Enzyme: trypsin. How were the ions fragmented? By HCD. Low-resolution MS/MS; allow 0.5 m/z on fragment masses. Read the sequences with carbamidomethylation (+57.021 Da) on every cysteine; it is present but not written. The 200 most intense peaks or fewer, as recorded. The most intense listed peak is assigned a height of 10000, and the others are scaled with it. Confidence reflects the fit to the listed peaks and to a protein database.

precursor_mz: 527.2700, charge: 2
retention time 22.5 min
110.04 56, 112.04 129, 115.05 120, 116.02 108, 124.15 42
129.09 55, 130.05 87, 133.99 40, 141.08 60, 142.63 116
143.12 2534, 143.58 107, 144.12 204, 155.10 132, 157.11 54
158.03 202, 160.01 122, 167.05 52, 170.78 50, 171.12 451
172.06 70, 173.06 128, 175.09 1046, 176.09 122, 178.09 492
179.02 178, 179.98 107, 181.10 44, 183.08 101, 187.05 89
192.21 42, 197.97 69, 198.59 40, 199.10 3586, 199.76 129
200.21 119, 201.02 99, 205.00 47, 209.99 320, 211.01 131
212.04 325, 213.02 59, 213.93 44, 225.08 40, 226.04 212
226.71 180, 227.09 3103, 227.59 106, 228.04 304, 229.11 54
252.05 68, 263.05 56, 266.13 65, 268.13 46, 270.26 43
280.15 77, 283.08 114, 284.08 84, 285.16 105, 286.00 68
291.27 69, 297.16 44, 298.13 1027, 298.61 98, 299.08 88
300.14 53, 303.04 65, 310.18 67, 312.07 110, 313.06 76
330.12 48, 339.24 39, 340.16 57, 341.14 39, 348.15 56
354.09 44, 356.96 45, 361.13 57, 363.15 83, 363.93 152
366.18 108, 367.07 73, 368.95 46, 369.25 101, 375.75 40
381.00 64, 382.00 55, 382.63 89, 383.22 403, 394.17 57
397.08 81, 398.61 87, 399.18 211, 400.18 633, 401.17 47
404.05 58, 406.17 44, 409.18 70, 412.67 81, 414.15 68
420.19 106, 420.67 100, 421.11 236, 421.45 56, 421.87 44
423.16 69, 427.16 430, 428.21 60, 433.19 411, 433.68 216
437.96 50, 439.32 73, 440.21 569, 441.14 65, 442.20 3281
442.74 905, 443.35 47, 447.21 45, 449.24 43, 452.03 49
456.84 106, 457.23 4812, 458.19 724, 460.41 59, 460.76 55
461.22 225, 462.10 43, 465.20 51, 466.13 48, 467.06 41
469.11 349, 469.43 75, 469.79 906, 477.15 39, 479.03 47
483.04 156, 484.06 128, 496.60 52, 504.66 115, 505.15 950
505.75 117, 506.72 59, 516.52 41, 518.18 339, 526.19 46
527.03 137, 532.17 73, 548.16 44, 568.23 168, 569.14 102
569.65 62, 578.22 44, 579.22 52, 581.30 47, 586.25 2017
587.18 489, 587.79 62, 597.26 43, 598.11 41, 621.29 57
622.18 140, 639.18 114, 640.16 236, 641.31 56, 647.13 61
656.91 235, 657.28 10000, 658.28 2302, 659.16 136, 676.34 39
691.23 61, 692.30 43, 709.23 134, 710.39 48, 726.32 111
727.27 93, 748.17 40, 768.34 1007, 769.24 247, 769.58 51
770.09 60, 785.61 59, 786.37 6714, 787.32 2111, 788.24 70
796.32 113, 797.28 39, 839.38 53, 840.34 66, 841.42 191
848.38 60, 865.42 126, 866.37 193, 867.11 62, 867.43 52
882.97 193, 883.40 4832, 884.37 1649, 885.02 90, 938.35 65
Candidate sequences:
* AVPEAEGPQR - 99%
PTMs: none
Elemental formula: C44H72N14O16
Intensity explained: 62%
Bond coverage: 7 of 9
Precursor neutral mass: 1052.525 Da
Residues the ladder does not order: A1-V2, P8-Q9
Identified fragments: [(143.12, "a2"), (158.03, "y1-17"), (171.12, "b2"), (175.09, "y1"), (383.22, "y3-17"), (400.18, "y3"), (401.17, "y3 isotope"), (433.19, "y8-18^2+"), (442.20, "y8^2+"), (457.23, "y4"), (458.19, "y4 isotope"), (586.25, "y5"), (587.18, "y5 isotope"), (657.28, "y6"), (658.28, "y6 isotope"), (768.34, "y7-18"), (786.37, "y7"), (787.32, "y7 isotope"), (883.40, "y8"), (884.37, "y8 isotope")]